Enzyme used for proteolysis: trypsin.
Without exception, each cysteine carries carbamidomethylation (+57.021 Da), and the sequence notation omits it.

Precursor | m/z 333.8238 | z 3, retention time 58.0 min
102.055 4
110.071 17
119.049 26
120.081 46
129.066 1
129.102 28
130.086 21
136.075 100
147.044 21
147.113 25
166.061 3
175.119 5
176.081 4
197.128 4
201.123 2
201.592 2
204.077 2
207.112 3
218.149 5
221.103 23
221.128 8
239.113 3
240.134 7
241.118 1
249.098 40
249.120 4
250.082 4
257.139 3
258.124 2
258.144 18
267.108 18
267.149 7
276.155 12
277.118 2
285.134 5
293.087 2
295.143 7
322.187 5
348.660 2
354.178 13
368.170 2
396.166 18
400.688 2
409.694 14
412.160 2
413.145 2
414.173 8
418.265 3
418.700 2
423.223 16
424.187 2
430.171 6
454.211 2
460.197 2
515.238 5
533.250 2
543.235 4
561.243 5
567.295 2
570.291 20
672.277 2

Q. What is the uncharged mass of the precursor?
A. Using (m/z − 1.00728) × 3, the mass is 998.450 Da.

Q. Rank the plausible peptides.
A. YEHFFEK
Conf.: secure

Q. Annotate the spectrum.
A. imm E 102.055, imm H 110.071, imm F 120.081, y1-H2O 129.102, y1-NH3 130.086, imm Y 136.075, y1 147.113, internal EH-CO 239.113, internal EH-H2O 249.098, internal HF-CO 257.139, y2-H2O 258.144, internal EH 267.108, internal FF-CO 267.149, y2 276.155, internal FE 277.118, internal HF 285.134, internal FF 295.143, y5^2+ 354.178, internal EHF-H2O 396.166, y6-H2O^2+ 409.694, b3-H2O 412.160, internal EHF 414.173, y6^2+ 418.700, y3 423.223, internal FFE 424.187, b3 430.171, internal EHFF 561.243, y4 570.291

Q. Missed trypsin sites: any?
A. None.

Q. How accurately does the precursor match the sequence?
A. Calculated m/z 333.8239 implies an error of -0.2 ppm.

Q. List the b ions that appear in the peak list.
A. b3.